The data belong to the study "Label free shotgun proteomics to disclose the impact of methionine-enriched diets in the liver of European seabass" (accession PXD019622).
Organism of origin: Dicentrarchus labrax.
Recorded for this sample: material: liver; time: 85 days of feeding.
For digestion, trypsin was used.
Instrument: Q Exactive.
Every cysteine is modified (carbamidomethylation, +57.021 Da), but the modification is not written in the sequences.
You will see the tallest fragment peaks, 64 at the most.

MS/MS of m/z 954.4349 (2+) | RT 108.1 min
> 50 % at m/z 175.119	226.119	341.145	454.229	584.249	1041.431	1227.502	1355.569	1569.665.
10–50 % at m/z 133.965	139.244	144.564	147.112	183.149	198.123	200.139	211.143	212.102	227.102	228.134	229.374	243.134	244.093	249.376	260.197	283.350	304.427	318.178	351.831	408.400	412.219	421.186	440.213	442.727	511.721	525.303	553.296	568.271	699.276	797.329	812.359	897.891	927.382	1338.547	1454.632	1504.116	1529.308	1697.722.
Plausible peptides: {"IPQDVQWNDIDYMDR": "99%"}
Modifications: none
Formula: C83H122N22O28S
Calculated mass: 1906.8520 Da
Mass error: +1.7 ppm
Backbone bonds with an ion: 13 of 14
Source protein: Alpha glucosidase 2 (gaa2, A0A8C4NY26)
Protein positions: 431-445
Measured neutral mass: 1906.855 Da
Stretches of unproven order: M13-D14
Interpreted peaks:
m/z 175.119: y1
m/z 421.186: y3
m/z 584.249: y4
m/z 699.276: y5
m/z 812.359: y6
m/z 927.382: y7
m/z 1041.431: y8
m/z 1227.502: y9
m/z 1355.569: y10
m/z 1454.632: y11
m/z 1569.665: y12
m/z 1697.722: y13
m/z 897.891: y14^2+
m/z 211.143: b2
m/z 454.229: b4
m/z 553.296: b5
m/z 1338.547: y10-17
m/z 183.149: a2
m/z 525.303: a5
m/z 198.123: internal PQ-28
m/z 200.139: internal VQ-28
m/z 226.119: internal PQ
m/z 228.134: internal VQ
m/z 244.093: internal QD
m/z 341.145: internal PQD
m/z 440.213: internal PQDV
m/z 568.271: internal PQDVQ